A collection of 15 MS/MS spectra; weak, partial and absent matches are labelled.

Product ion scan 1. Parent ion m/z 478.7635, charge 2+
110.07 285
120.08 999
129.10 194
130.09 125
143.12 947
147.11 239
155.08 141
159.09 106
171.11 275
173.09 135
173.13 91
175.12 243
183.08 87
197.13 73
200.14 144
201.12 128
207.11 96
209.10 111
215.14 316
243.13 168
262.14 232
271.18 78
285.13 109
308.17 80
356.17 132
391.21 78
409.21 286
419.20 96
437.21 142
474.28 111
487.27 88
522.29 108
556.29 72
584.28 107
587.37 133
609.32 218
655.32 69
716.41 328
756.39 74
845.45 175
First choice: AVEVAHFAL (prob. 0.35); or IAYSFSLR (prob. 0.20); or anything else (prob. 0.45)
The fragments do not clearly separate these candidates.
Observed mass: 955.512 Da
Fragment ions (best match): 110.07 immonium H; 120.08 immonium F; 143.12 a2; 171.11 b2; 308.17 int. VAH; 356.17 int. AHF; 437.21 int. EVAH; 487.27 y4

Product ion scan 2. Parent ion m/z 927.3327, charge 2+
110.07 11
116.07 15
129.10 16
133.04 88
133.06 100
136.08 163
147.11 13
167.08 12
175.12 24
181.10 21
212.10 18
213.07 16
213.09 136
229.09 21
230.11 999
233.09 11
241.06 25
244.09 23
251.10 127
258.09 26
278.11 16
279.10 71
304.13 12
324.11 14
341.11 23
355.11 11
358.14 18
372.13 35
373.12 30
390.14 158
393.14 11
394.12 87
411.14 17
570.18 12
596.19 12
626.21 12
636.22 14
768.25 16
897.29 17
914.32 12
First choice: DYDYNNENDASYC[Carbamidomethyl]PN (prob. 0.90)
Modified residues: carbamidomethylation on C13; Observed mass: 1852.651 Da
Fragment ions: 133.04 immonium C(cam); 133.06 y1; 136.08 immonium Y; 212.10 y2-H2O; 213.09 y2-NH3; 229.09 int. NN; 230.11 y2; 244.09 int. NE; 251.10 a2; 258.09 int. C[Carbamidomethyl]P; 278.11 int. YN; 279.10 b2; 358.14 int. NNE; 372.13 y3-H2O; 373.12 y3-NH3; 390.14 y3; 393.14 int. DYN; 394.12 b3; 768.25 b6-NH3; 897.29 b7-NH3; 914.32 b7

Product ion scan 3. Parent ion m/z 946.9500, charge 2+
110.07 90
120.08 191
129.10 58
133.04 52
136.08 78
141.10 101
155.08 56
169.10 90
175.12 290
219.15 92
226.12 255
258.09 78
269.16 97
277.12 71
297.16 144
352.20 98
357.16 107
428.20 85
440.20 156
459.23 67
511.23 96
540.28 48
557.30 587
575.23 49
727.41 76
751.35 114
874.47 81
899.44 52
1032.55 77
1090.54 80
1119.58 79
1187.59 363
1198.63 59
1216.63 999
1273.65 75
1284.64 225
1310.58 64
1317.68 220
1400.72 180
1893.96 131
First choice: APGAMM[Oxidation]TPSGTFAVPAVDR isolated at M+1 (prob. 0.90)
Modified residues: oxidation on M6; Observed mass: 1891.885 Da (M+1 peak)
Fragment ions: 120.08 immonium F; 141.10 a2; 155.08 int. PG; 169.10 b2; 175.12 y1; 226.12 b3; 269.16 a4; 297.16 b4; 357.16 int. PGAM; 428.20 b5; 511.23 b6-CH4SO; 540.28 y5-NH3; 557.30 y5; 575.23 b6; 727.41 y7; 874.47 y8; 1032.55 y10; 1119.58 y11; 1198.63 y12-H2O; 1216.63 y12; 1317.68 y13; 1400.72 y14-CH4SO

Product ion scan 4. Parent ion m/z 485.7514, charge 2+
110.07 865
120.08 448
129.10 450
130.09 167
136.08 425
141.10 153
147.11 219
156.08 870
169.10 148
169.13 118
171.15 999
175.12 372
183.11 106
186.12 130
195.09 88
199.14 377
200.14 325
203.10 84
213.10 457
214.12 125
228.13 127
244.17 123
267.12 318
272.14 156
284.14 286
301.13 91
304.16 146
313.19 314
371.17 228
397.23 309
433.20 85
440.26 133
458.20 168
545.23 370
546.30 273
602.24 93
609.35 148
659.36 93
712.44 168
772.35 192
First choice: VVNISSSAGH (prob. 0.90); or VVNLSSSAGH (prob. 0.10)
Mass alone cannot separate the I and L versions.
Modified residues: none; Observed mass: 969.488 Da
Fragment ions (best match): 110.07 immonium H; 156.08 y1; 171.15 a2; 186.12 int. VN-CO; 195.09 y2-H2O; 199.14 b2; 200.14 int. NI-CO; 213.10 y2; 214.12 int. VN; 228.13 int. NI; 284.14 y3; 313.19 b3; 371.17 y4; 458.20 y5; 545.23 y6; 772.35 y8

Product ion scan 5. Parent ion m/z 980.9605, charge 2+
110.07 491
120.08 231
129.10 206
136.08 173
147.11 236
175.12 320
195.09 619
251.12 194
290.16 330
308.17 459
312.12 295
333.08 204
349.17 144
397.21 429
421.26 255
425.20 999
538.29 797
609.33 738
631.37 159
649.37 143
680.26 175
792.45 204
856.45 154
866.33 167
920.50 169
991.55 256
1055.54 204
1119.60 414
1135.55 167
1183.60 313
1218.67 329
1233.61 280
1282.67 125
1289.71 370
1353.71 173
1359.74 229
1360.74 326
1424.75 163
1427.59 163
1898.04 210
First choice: HGILLDALFDADSEDSDK (prob. 0.99)
Modified residues: none; Observed mass: 1959.906 Da
Fragment ions: 110.07 immonium H; 120.08 immonium F; 129.10 y1-H2O; 147.11 y1; 195.09 b2; 290.16 b3-H2O; 308.17 b3; 349.17 y3; 421.26 b4; 649.37 b6; 866.33 y8; 1427.59 y13

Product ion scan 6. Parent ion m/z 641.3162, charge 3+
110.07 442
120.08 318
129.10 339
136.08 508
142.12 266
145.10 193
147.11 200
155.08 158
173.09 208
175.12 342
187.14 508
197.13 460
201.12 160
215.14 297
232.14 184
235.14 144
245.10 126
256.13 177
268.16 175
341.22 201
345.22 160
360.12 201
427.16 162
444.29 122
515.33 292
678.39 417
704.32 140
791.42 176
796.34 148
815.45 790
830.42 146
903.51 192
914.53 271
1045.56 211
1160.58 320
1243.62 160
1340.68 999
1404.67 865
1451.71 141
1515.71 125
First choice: ITATEPM[Oxidation]DMVHYAVIGR isolated at M+2 (prob. 0.90); or ITATEP[Oxidation]MDMVHYAVIGR isolated at M+2 (prob. 0.05)
The doubt is over which residue is modified.
Modified residues: oxidation on M7; Observed mass: 1920.927 Da (M+2 peak)
Fragment ions (best match): 110.07 immonium H; 136.08 immonium Y; 145.10 int. TA-CO; 155.08 int. TA-H2O; 173.09 int. TA; 175.12 y1; 187.14 a2; 197.13 b2-H2O; 215.14 b2; 232.14 y2; 245.10 int. PM[Oxidation]; 268.16 b3-H2O; 341.22 int. AVIG; 345.22 y3; 360.12 int. PM[Oxidation]D; 444.29 y4; 515.33 y5; 678.39 y6; 815.45 y7; 1045.56 y9; 1160.58 y10; 1243.62 y11-CH4SO; 1340.68 y12-CH4SO; 1404.67 y12; 1515.71 y13-H2O

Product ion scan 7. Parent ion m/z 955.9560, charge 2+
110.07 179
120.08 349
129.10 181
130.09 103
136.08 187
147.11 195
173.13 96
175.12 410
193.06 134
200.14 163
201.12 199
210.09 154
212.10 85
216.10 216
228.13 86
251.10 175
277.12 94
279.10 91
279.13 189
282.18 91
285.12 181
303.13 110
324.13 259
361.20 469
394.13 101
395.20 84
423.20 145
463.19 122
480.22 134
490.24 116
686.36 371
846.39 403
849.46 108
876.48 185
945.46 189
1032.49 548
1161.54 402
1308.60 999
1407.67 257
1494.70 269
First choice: LSSQSVFESVC[Carbamidomethyl]PVEWR isolated at M+1 (prob. 0.80); or LSSQ[Deamidated]SVFESVC[Carbamidomethyl]PVEWR (prob. 0.10)
The 1 Da shift has two readings: isotope or deamidation.
Observed mass: 1909.897 Da (M+1 peak)
Fragment ions (best match): 120.08 immonium F; 173.13 a2; 175.12 y1; 201.12 b2; 216.10 int. SQ; 277.12 int. FE; 285.12 int. SSQ-H2O; 303.13 int. SSQ; 361.20 y2; 490.24 y3; 686.36 y5; 846.39 y6; 945.46 y7; 1032.49 y8; 1161.54 y9; 1308.60 y10; 1407.67 y11; 1494.70 y12

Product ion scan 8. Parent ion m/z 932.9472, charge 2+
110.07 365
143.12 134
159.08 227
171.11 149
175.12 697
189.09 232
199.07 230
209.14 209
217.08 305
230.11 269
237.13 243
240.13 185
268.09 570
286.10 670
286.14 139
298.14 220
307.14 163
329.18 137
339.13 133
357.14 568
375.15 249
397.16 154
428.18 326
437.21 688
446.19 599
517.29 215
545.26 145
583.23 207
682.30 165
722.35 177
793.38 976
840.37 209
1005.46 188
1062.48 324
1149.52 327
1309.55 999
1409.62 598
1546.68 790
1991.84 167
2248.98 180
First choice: DSLLEMNEGAISSPIC[Carbamidomethyl]K isolated at M+1 (prob. 0.50); or anything else (prob. 0.50)
Observed mass: 1863.880 Da (M+1 peak)
Fragment ions: 298.14 b3-H2O; 307.14 y2; 517.29 y4

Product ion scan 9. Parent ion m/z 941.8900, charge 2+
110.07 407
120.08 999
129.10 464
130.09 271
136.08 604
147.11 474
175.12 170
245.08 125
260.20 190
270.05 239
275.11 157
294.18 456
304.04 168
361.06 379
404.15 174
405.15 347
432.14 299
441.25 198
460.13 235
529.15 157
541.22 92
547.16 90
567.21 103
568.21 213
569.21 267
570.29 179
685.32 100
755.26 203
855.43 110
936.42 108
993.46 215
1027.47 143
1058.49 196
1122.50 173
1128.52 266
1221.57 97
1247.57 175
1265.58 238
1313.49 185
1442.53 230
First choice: C[Pyro-carbamidomethyl]C[Carbamidomethyl]GVSAHTGDGLDEFFK (prob. 0.90)
Modified residues: cyclised carbamidomethylation on C1 and carbamidomethylation on C2; Observed mass: 1881.765 Da
Fragment ions: 110.07 immonium H; 120.08 immonium F; 129.10 y1-H2O; 130.09 y1-NH3; 147.11 y1; 245.08 int. DE; 294.18 y2; 304.04 b2; 361.06 b3; 432.14 a4; 441.25 y3; 460.13 b4; 529.15 b5-H2O; 547.16 b5; 570.29 y4; 685.32 y5; 755.26 b7; 855.43 y7; 1027.47 y9; 1128.52 y10; 1247.57 y11-H2O; 1265.58 y11; 1313.49 b13; 1442.53 b14

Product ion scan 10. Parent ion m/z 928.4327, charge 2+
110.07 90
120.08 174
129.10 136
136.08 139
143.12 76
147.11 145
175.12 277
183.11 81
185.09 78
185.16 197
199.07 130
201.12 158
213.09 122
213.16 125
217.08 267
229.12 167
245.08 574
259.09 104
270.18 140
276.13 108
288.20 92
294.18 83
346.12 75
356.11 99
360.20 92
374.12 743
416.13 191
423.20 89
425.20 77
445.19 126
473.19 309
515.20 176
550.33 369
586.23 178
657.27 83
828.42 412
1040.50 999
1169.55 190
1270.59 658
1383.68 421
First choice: N[Deamidated]EEVITEPDYDLYVR (prob. 0.98)
Modified residues: deamidation on N1; Observed mass: 1854.851 Da
Fragment ions: 136.08 immonium Y; 175.12 y1; 185.09 int. PD-CO; 185.16 int. VI-CO; 201.12 int. EV-CO; 213.09 int. PD; 213.16 int. VI; 217.08 a2; 229.12 int. EV; 245.08 b2; 259.09 int. EE; 346.12 a3; 356.11 b3-H2O; 374.12 b3; 445.19 a4; 473.19 b4; 550.33 y4; 828.42 y6; 1040.50 y8; 1169.55 y9; 1270.59 y10; 1383.68 y11

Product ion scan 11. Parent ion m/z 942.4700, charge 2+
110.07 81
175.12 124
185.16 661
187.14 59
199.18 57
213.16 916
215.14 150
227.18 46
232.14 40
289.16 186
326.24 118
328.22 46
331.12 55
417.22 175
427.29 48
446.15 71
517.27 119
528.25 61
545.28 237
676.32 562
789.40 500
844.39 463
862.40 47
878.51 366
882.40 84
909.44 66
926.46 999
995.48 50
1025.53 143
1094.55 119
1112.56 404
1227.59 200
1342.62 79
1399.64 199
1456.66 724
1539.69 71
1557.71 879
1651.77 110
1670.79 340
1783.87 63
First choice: VLLTGGDDSVHLMQQGGR isolated at M+1 (prob. 0.90)
Modified residues: none; Observed mass: 1882.925 Da (M+1 peak)
Fragment ions: 110.07 immonium H; 175.12 y1; 185.16 a2; 187.14 int. LT-CO; 199.18 int. LL-CO; 213.16 b2; 215.14 int. LT; 227.18 int. LL; 232.14 y2; 289.16 y3; 326.24 b3; 328.22 int. LLT; 331.12 int. TGGD; 417.22 y4; 427.29 b4; 528.25 y5-NH3; 545.28 y5; 676.32 y6; 789.40 y7; 909.44 y8-NH3; 926.46 y8; 1025.53 y9; 1094.55 b11; 1112.56 y10; 1227.59 y11; 1342.62 y12; 1399.64 y13; 1456.66 y14; 1539.69 y15-H2O; 1557.71 y15; 1670.79 y16; 1783.87 y17

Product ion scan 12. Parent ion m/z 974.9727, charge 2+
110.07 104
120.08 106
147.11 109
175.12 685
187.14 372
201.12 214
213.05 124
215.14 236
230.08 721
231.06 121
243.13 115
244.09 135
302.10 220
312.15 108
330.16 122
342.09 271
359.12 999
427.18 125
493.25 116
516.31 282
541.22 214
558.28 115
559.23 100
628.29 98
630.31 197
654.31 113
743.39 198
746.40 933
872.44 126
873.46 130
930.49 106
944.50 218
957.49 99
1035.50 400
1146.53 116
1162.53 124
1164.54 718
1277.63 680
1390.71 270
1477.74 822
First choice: DNEISLIEYELHQW[Trp->Kynurenin]R (prob. 0.90)
Modified residues: oxidation to kynurenine on W14; Observed mass: 1947.931 Da
Fragment ions: 110.07 immonium H; 175.12 y1; 201.12 int. IS; 213.05 b2-NH3; 215.14 int. EI-CO; 230.08 b2; 243.13 int. EI; 244.09 int. NE; 312.15 int. EIS-H2O; 330.16 int. EIS; 342.09 b3-NH3; 359.12 b3; 493.25 y3; 541.22 b5-H2O; 630.31 y4; 654.31 b6-H2O; 743.39 y5; 872.44 y6; 1035.50 y7; 1146.53 y8-H2O; 1164.54 y8; 1277.63 y9; 1390.71 y10; 1477.74 y11

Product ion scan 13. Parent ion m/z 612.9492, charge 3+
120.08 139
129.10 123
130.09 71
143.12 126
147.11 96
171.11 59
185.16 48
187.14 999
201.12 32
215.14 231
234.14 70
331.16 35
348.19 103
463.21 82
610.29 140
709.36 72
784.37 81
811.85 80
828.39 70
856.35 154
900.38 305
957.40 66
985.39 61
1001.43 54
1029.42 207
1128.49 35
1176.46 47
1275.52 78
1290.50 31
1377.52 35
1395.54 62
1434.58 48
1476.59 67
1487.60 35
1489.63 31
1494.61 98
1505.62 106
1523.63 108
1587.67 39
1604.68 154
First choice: TLVATNFDEVVFDNSK, carrying a calcium ion in place of two protons (+37.947 Da) at an undetermined site (prob. 0.90)
Observed mass: 1835.826 Da
Fragment ions: 120.08 immonium F; 129.10 y1-H2O; 130.09 y1-NH3; 143.12 int. VA-CO; 147.11 y1; 171.11 int. VA; 187.14 a2; 215.14 b2; 234.14 y2; 331.16 y3-NH3; 348.19 y3; 463.21 y4; 610.29 y5; 709.36 y6; 811.85 y14^2; 900.38 b8; 1001.43 a9; 1029.42 b9; 1128.49 b10; 1434.58 y12-H2O; 1505.62 y13-H2O; 1523.63 y13; 1604.68 y14-H2O

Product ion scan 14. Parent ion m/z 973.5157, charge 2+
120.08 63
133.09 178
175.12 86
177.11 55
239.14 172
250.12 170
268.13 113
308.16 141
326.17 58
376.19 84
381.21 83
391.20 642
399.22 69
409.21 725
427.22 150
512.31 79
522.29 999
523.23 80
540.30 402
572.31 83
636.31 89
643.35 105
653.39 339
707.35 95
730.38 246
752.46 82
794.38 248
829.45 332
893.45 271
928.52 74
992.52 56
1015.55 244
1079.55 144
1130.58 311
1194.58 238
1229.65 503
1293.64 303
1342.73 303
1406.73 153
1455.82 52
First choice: [Formyl]-IPSTLIVDSVVSALM[Oxidation]NSR (prob. 0.90)
Modified residues: formylation on the N-terminus and oxidation on M15; Observed mass: 1945.017 Da
Fragment ions: 175.12 y1; 239.14 b2; 308.16 b3-H2O; 326.17 b3; 376.19 y3; 399.22 a4; 409.21 b4-H2O; 427.22 b4; 512.31 a5; 522.29 b5-H2O; 523.23 y4; 540.30 b5; 572.31 y5-CH4SO; 636.31 y5; 643.35 y6-CH4SO; 653.39 b6; 707.35 y6; 730.38 y7-CH4SO; 752.46 b7; 794.38 y7; 829.45 y8-CH4SO; 893.45 y8; 928.52 y9-CH4SO; 992.52 y9; 1015.55 y10-CH4SO; 1079.55 y10; 1130.58 y11-CH4SO; 1194.58 y11; 1229.65 y12-CH4SO; 1293.64 y12; 1342.73 y13-CH4SO; 1406.73 y13; 1455.82 y14-CH4SO

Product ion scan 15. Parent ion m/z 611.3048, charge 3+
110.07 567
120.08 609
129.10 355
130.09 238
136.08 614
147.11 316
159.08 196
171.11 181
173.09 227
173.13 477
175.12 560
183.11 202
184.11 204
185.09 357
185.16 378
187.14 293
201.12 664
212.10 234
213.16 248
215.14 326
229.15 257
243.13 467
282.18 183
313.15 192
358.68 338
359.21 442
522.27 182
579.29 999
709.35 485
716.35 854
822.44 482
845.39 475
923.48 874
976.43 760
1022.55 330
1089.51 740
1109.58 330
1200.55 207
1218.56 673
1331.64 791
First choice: AGTTAVLELMEHGYPSR (prob. 0.99)
Modified residues: none; Observed mass: 1830.893 Da
Fragment ions: 110.07 immonium H; 136.08 immonium Y; 159.08 int. GT; 171.11 int. AV; 173.09 int. TA; 175.12 y1; 185.09 int. PS; 185.16 int. VL-CO; 212.10 b3-H2O; 213.16 int. VL; 215.14 int. LE-CO; 243.13 int. LE; 313.15 b4-H2O; 358.68 y6^2; 359.21 y3; 522.27 y4; 579.29 y5; 716.35 y6; 845.39 y7; 976.43 y8; 1089.51 y9; 1200.55 y10-H2O; 1218.56 y10; 1331.64 y11

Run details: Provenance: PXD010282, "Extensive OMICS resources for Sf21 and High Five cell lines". The study covers Spodoptera frugiperda and Trichoplusia ni. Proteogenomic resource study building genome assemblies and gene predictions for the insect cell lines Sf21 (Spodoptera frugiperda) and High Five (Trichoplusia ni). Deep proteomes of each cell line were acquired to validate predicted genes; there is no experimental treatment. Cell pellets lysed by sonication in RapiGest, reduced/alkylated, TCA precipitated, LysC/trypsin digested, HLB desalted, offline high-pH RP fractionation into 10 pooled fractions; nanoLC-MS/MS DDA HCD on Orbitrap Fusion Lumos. The enzyme used for digestion was trypsin. The software merged each recognised isotope cluster into one peak at charge 1.